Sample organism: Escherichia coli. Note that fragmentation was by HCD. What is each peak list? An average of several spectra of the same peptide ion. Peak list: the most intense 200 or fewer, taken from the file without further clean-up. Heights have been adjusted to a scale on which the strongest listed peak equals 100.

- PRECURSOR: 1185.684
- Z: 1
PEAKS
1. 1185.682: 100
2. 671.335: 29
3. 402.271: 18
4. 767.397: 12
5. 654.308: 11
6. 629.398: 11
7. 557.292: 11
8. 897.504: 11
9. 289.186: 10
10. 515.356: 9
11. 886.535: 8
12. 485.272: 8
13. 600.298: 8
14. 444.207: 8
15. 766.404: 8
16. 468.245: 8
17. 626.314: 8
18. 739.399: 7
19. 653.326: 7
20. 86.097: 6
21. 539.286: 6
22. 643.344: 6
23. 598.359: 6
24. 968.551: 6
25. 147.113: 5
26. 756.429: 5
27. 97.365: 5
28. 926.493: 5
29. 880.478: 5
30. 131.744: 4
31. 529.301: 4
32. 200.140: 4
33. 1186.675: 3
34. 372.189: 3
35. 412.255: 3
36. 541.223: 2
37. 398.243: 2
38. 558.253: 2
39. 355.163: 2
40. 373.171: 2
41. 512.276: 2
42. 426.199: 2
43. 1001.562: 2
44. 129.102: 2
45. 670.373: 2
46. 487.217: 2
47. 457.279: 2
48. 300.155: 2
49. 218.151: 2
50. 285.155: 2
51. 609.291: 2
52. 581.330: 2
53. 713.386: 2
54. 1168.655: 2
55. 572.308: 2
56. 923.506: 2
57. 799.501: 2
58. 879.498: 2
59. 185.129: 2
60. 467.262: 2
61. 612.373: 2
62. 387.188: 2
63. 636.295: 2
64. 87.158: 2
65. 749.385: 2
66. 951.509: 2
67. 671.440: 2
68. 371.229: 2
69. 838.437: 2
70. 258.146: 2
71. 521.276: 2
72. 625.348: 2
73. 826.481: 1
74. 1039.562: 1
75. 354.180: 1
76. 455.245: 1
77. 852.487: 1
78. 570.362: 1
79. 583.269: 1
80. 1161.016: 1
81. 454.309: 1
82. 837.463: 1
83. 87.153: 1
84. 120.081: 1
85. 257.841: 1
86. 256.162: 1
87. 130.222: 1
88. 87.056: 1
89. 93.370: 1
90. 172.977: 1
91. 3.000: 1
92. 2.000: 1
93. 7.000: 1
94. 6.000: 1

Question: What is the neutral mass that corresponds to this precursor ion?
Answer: 1184.677 Da, which is the difference m/z − 1.00728 multiplied by 1.

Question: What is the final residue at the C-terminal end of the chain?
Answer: Lysine (K)

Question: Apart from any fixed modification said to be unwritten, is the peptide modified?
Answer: No reportable modification.

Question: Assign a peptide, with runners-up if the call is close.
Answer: LADSGLNIIAAK
Certainty: near certain

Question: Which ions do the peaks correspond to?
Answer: y1 (147.113), y2 (218.151), y3 (289.186), y4 (402.271), y5 (515.356), y6 (629.398), y8 (799.501), y9 (886.535), y10 (1001.562), b2 (185.129), b3 (300.155), b4 (387.188), b5 (444.207), b6 (557.292), b7 (671.335), b9 (897.504), b10 (968.551), y1-H2O (129.102), y2-H2O (200.140), y6-NH3 (612.373), b6-H2O (539.286), b7-H2O (653.326), b7-NH3 (654.308), b8-H2O (766.404), b8-NH3 (767.397), b9-H2O (879.498), b9-NH3 (880.478), b10-NH3 (951.509), a6 (529.301), a7 (643.344), parent-NH3 (1168.655), parent (1185.682), internal-IAA (256.162), internal-SGL (258.146), internal-GLN (285.155), internal-SGLN (372.189), internal-DSGL (373.171), internal-GLNI (398.243), internal-NIIA (412.255), internal-LNII (454.309), L/I immonium (86.097), N immonium (87.056), parent 13C (1186.675)

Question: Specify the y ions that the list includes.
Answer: y1, y2, y3, y4, y5, y6, y8, y9 and y10.